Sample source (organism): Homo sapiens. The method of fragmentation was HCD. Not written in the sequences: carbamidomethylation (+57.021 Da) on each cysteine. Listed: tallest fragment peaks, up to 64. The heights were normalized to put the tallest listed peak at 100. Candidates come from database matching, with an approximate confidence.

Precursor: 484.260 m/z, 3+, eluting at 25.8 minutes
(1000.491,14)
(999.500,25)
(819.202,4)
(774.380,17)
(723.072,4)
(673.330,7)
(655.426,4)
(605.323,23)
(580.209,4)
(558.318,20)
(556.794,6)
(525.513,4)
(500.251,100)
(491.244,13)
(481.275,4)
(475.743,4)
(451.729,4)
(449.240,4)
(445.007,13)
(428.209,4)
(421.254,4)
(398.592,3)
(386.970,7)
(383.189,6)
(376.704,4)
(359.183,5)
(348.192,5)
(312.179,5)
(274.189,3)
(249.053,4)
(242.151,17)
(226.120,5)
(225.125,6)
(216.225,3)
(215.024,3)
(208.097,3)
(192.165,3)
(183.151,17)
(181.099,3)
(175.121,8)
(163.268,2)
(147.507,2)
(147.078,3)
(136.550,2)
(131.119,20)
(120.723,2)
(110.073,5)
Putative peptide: LQPLPQTSHHHR [90%]
Modified residues: none
Protein: Insulin-like 3 (INSL3, P51460)
Organism: Homo sapiens
Fragment assignments:
- 110.073: immonium H
- 175.121: y1
- 225.125: y3²⁺
- 226.120: int(QP)
- 242.151: b2
- 312.179: y2
- 449.240: y3
- 451.729: y7²⁺
- 491.244: y8-H2O²⁺
- 500.251: y8²⁺
- 556.794: y9²⁺
- 605.323: y10²⁺
- 673.330: y5
- 774.380: y6
- 999.500: y8